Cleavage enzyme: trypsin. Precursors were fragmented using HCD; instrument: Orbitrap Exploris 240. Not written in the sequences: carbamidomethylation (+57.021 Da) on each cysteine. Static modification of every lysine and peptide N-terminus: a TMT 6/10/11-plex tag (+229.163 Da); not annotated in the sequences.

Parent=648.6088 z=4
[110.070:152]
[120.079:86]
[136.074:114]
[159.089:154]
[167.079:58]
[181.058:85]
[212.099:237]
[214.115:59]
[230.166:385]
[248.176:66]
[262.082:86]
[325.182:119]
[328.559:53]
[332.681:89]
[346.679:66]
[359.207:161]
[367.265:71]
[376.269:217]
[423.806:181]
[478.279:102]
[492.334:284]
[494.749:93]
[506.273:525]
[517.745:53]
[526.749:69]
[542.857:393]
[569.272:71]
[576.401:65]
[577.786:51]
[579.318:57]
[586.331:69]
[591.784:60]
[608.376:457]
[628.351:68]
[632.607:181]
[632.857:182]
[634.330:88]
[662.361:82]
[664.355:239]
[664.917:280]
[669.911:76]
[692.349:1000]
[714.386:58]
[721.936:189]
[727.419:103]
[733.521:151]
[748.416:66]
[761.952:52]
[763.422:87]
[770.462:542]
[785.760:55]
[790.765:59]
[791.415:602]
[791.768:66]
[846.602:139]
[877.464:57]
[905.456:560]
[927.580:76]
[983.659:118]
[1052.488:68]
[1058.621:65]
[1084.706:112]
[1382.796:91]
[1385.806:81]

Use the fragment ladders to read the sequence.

At charge 4+, a precursor m/z of 648.6088 gives a neutral mass of 2590.406 Da.

From a start of water plus a proton (19.018), the y ions read from the C-terminal end:
y1 376.269: +357.251 = K(+229.16)
y2 733.521: +357.252 = K(+229.16)
y3 846.602: +113.081 = L/I
y4 983.659: +137.057 = H
y5 1084.706: +101.047 = T
Gap from the last y ion to MH+: 1506.71 = a gap (residues unknown)

Reading from the N-terminal end, the b series starts at a proton (1.007):
b1 359.207: +358.200 = E with the terminal +229.16
b2 506.273: +147.066 = F
b3 692.349: +186.076 = W
b4 791.415: +99.066 = V
b5 905.456: +114.041 = N
b6 1052.488: +147.032 = M(+15.99)

b 1052.488 plus y 1084.706 differs from the neutral mass plus two protons by 455.23 = a gap (residues unknown)

Result: EFWVNM[+15.9949](455.23 Da)THLKK, incomplete where a mass is shown. L = Leu or Ile.

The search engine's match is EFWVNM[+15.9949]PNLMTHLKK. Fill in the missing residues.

455.23 Da is PNLM, whose residues add up to 455.220.
The whole peptide comes to 2590.437 Da, against 2590.406 measured.

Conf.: 0.99
What each peak is: 376.269: y1, 733.521: y2, 367.265: y2++, 846.602: y3, 423.806: y3++, 983.659: y4, 492.334: y4++, 328.559: y4+++, 1084.706: y5, 542.857: y5++, 608.376: y6++, 664.917: y7++, 721.936: y8++, 770.462: y9++, 359.207: b1, 506.273: b2, 692.349: b3, 791.415: b4, 905.456: b5, 1052.488: b6, 761.952: y9-NH3++, 478.279: a2, 664.355: a3, 763.422: a4, 877.464: a5, 632.607: precursor-CH4SO++++, 212.099: internal PN, 214.115: internal VN, 262.082: internal NM[+15.9949], 325.182: internal PNL, 110.070: imm(H), 120.079: imm(F), 159.089: imm(W), 230.166: cleaved tag, 632.857: precursor-CH4SO++++ isotope